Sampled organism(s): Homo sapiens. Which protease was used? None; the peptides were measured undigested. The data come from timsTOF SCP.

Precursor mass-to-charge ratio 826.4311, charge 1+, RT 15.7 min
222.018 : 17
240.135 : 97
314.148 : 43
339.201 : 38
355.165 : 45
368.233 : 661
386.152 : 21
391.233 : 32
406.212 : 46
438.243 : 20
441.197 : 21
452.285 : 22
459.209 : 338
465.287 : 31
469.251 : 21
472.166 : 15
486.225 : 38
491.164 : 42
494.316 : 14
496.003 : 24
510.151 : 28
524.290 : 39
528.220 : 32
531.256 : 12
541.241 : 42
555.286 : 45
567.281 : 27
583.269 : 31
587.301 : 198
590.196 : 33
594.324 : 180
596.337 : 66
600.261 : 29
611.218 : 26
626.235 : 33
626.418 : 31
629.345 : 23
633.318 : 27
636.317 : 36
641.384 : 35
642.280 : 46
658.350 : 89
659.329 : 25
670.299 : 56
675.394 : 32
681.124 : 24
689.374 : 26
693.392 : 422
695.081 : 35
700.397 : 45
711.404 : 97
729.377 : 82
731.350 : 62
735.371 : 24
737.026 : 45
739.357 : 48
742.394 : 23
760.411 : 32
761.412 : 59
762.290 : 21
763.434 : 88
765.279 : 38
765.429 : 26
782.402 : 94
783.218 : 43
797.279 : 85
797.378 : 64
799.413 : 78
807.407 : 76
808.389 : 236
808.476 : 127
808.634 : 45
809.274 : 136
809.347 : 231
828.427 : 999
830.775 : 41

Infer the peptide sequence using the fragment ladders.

Neutral mass 825.424 Da (precursor m/z 826.4311, 1+).

In the y series, reading runs from the C-terminus and begins at water plus a proton (19.018):
y(n) 459.209: +440.191 = an unresolved gap
y(n) 587.301: +128.092 = K
y(n) 658.350: +71.049 = A
y(n) 729.377: +71.027 = A
Last y ion to whole peptide (MH+): 97.05 = P

b series from the N-terminal end, starting value H+ (1.007):
b(n) 240.135: +239.128 = an unresolved gap
b(n) 368.233: +128.098 = K
b(n) 465.287: +97.054 = P
b(n) 594.324: +129.037 = E
b(n) 693.392: +99.068 = V
Remainder from the last b ion to MH+ minus water: 115.03 = D

The matched peptide is PAAKPEVD, calculated mass 825.423 Da.

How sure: 0.99
Fragment matches: b3 at 240.135, b4 at 368.233, y4-H2O at 441.197, y4 at 459.209, b5 at 465.287, y5 at 587.301, b6 at 594.324, y6 at 658.350, b7-H2O at 675.394, b7 at 693.392, y7 at 729.377